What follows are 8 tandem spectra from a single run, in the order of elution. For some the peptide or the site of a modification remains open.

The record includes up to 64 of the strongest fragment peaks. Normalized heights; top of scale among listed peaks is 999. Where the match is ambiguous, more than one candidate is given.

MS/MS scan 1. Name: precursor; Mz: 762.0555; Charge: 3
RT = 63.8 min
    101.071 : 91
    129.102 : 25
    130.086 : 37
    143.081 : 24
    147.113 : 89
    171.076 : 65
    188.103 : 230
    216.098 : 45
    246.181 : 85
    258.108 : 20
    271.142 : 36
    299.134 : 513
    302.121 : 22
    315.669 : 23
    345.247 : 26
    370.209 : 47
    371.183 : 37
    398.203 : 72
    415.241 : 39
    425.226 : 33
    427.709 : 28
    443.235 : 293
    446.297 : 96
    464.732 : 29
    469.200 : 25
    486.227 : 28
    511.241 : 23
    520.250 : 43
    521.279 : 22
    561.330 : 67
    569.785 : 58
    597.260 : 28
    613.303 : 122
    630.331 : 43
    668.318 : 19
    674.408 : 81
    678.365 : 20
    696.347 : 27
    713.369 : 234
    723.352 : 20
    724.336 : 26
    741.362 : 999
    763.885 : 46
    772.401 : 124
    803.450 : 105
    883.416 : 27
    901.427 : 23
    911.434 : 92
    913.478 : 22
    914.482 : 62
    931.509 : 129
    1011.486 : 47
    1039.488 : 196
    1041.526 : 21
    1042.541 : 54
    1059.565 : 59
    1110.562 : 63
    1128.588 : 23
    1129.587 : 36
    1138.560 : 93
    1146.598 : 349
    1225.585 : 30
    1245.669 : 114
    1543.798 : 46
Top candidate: not identified

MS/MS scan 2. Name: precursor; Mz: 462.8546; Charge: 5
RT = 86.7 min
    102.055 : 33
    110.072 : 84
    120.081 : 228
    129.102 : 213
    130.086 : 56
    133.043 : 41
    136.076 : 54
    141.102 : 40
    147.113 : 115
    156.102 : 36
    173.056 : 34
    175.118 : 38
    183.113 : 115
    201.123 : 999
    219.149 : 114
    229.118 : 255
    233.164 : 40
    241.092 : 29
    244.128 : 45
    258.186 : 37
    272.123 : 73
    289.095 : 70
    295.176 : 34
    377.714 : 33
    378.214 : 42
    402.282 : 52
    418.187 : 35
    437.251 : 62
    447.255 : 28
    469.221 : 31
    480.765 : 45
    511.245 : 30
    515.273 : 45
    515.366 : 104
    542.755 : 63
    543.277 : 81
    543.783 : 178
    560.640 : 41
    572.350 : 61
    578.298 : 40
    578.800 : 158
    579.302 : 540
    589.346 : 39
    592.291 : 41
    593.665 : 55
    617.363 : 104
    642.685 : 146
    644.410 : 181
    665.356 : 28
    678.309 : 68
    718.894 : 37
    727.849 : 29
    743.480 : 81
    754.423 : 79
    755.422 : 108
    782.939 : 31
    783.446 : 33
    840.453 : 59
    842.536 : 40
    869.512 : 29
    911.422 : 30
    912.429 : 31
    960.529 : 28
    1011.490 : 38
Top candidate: IN(+0.98)GVFVDKEEHAQVVELVRK (90%)
Intensity explained: 53%
Annotated peaks: 201.12 a2+, 229.12 b2+, 120.08 imm(F), 129.10 y1-H2O+, 644.41 y5+, 642.69 y16+++, 147.11 y1+, 515.37 y4+, 110.07 imm(H), 743.48 y6+, 272.12 internal N(+0.98)GV, 840.45 y14++, 130.09 y1-NH3+, 593.67 y15+++, 402.28 y3+, 244.13 internal DK, 560.64 y14+++, 842.54 y7+, 718.89 y12++, 258.19 y4++, 173.06 internal N(+0.98)G, 102.06 imm(E), 783.45 y13++ isotope, 782.94 y13++

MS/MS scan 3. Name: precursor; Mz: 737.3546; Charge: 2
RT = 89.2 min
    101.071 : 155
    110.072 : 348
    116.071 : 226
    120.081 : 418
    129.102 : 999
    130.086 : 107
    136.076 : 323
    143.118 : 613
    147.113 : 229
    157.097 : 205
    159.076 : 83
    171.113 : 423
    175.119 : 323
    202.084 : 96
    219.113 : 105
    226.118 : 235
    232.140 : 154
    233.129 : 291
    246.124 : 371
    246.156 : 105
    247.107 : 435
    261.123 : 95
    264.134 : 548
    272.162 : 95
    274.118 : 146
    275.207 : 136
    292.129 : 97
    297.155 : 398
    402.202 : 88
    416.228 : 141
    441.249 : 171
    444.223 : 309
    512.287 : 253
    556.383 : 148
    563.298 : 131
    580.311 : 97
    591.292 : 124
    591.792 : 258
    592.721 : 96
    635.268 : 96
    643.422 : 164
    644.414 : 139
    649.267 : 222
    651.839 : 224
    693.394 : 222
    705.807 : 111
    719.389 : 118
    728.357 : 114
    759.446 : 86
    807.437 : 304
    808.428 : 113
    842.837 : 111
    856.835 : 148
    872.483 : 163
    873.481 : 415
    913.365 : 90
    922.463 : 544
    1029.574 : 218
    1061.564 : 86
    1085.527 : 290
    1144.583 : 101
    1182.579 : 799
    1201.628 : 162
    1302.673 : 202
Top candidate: QYPYN(+0.98)NLYLER (70%); QYPYNN(+0.98)LYLER (25%)
Annotated peaks for the first candidate: 1182.58 y9+, 264.13 a2+, 922.46 y7+, 175.12 y1+, 136.08 imm(Y), 807.44 y6+, 1085.53 y8+, 591.79 y9++, 649.27 b5-H2O+, 693.39 y5+, 101.07 a1+, 274.12 b2-H2O+, 292.13 b2+, 580.31 y4+

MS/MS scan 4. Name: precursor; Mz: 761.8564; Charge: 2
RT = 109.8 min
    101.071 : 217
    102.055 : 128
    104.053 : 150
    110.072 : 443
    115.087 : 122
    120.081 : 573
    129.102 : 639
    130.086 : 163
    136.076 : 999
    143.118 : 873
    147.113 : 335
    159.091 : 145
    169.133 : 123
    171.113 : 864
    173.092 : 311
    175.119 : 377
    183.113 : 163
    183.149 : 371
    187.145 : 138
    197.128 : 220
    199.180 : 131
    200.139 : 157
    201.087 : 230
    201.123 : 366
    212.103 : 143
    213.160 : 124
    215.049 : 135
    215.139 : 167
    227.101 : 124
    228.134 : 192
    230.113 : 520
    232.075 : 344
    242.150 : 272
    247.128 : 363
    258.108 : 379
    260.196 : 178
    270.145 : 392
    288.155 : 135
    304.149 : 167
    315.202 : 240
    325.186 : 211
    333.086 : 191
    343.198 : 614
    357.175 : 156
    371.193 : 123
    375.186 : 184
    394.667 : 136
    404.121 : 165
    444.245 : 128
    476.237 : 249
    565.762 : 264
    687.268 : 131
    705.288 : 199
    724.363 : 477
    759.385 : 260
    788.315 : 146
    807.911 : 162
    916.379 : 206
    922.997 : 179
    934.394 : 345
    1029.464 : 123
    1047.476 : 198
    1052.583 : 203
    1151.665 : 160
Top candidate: AC(+57.02)GDSTLTQITAGLD (99%)
Intensity explained: 18%
Annotated peaks: 247.13 y2+, 934.39 b9+, 232.08 b2+, 476.24 y5+, 101.07 imm(Q), 916.38 b9-H2O+, 705.29 b7+, 1047.48 b10+, 375.19 y4+, 304.15 y3+, 404.12 b4+, 357.18 y4-H2O+, 788.32 b8-H2O+, 687.27 b7-H2O+, 1029.46 b10-H2O+

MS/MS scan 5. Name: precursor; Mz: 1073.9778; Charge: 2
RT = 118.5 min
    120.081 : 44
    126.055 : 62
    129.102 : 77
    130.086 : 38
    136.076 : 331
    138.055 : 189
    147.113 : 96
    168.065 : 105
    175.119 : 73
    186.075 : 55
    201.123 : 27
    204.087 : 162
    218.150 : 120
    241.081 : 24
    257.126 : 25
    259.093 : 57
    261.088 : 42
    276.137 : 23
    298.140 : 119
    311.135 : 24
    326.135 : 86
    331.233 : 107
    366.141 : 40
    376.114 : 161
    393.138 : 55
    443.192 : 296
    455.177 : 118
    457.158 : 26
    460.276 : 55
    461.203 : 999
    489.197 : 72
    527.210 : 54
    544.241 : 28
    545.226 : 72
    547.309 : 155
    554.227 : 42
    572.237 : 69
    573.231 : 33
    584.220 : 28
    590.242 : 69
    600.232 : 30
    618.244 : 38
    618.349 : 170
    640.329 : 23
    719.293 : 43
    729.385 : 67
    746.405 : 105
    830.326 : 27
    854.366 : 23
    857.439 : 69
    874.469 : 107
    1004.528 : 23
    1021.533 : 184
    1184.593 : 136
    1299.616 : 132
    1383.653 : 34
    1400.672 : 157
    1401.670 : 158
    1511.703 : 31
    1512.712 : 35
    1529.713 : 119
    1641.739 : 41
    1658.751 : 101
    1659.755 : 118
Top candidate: YDDIEETN(-17.03)YFQQASELAK (70%); other (30%)
Annotated peaks: 136.08 imm(Y), 1021.53 y9+, 618.35 y6+, 376.11 b3-H2O+, 547.31 y5+, 1184.59 y10+, 218.15 y2+, 331.23 y3+, 874.47 y8+, 746.41 y7+, 147.11 y1+, 129.10 y1-H2O+, 489.20 b4-H2O+, 857.44 y8-NH3+, 729.39 y7-NH3+, 460.28 y4+, 120.08 imm(F), 261.09 b2-H2O+, 130.09 y1-NH3+, 618.24 b5-H2O+, 1512.71 y13+ isotope, 1511.70 y13+, 201.12 y2-NH3+, 457.16 internal EETN(-17.03)

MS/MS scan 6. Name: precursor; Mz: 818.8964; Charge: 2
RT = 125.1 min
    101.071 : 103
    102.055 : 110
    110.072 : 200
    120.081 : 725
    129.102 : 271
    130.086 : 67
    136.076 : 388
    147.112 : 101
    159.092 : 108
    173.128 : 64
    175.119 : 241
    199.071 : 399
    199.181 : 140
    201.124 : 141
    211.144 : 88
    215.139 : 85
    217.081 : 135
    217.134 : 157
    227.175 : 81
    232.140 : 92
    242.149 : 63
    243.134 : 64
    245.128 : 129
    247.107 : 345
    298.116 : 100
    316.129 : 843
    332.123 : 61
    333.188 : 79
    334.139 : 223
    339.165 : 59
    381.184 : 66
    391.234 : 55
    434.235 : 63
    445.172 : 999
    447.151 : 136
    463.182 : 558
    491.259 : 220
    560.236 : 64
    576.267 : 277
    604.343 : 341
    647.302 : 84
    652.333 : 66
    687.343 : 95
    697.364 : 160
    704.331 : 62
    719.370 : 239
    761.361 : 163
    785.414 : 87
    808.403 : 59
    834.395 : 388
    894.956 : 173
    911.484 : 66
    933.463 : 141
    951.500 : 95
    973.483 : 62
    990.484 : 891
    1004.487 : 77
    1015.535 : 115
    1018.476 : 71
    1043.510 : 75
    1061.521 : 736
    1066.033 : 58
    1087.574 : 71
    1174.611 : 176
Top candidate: (+27.99)-FASEIAGVDDLGTTGR (90%)
Intensity explained: 69%
Annotated peaks: 445.17 b4-H2O+, 990.48 y10+, 316.13 b3-H2O+, 1061.52 y11+, 120.08 imm(F), 463.18 b4+, 199.07 internal SE-H2O, 834.40 y8+, 247.11 b2+, 604.34 y6+, 576.27 b5+, 175.12 y1+, 719.37 y7+, 334.14 b3+, 491.26 y5+, 1174.61 y12+, 933.46 y9+, 217.08 internal SE, 102.06 imm(E), 232.14 y2+, 215.14 internal EI-CO, 647.30 b6+, 333.19 y3+, 1043.51 y11-H2O+, 652.33 y13++, 243.13 internal EI, 434.24 y4+, 242.15 internal IAG, 704.33 b7+

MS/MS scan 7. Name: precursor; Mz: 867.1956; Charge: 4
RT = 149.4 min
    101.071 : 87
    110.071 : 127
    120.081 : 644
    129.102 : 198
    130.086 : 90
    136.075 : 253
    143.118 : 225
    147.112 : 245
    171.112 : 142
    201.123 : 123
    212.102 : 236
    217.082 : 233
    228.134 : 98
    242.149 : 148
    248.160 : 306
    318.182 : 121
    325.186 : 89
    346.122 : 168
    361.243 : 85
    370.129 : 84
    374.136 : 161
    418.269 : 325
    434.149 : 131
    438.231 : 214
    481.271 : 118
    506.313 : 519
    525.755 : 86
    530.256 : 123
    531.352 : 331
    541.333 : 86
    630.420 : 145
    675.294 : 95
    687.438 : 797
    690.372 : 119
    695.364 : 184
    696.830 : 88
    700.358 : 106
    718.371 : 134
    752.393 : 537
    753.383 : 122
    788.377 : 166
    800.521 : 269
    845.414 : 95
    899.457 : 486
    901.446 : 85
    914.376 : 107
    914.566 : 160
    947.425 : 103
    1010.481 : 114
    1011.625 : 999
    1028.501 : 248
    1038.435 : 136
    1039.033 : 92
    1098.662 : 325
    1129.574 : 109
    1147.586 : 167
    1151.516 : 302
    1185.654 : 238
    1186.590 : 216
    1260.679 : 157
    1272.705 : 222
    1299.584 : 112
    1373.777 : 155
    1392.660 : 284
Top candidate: GIFTEGIC(+57.02)C(+57.02)IIAGLLGTGN(+0.98)GSTSSSPNIGVLGITK (90%)
Intensity explained: 61%
Annotated peaks: 1011.63 y10+, 687.44 y7+, 120.08 imm(F), 506.31 y10++, 531.35 y5+, 1098.66 y11+, 418.27 y4+, 248.16 y2+, 1151.52 b10+, 1392.66 b13+, 800.52 y8+, 147.11 y1+, 212.10 internal PN, 143.12 a2+, 1272.71 y13+, 129.10 y1-H2O+, 914.57 y9+, 1373.78 y14+, 242.15 internal IAG, 630.42 y6+, 171.11 b2+, 1038.44 b9+, 718.37 b7+, 434.15 internal IC(+57.02)C(+57.02), 201.12 y4-NH3++, 530.26 b5-H2O+, 318.18 b3+, 700.36 b7-H2O+, 228.13 internal NI, 130.09 y1-NH3+, 325.19 internal PNI, 361.24 y3+

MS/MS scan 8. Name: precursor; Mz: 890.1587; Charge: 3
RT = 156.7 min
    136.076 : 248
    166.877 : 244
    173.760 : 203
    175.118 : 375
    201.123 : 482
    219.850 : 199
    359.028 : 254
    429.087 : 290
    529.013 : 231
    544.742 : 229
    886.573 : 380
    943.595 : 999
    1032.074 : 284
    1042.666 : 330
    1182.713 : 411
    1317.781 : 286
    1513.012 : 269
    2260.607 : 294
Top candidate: DIGTLYLLFGAWAGM(+15.99)VGTALSILIR selected as M+1 (45%); DIGTLYLLFGAW(+15.99)AGMVGTALSILIR selected as M+1 (15%); other (40%)
Annotated peaks for the first candidate: 943.60 y9+, 201.12 a2+, 886.57 y8+, 175.12 y1+, 1042.67 y10+, 136.08 imm(Y)

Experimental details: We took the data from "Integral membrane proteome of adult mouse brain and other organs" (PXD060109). Derived from Mus musculus. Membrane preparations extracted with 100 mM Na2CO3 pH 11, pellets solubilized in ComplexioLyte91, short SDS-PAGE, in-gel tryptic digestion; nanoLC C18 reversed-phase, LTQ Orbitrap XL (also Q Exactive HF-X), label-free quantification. Sample conditions: genotype: wild type; material: kidney; extract: integral membrane fraction (carbonate-extracted); time: adult. The digest was prepared with trypsin.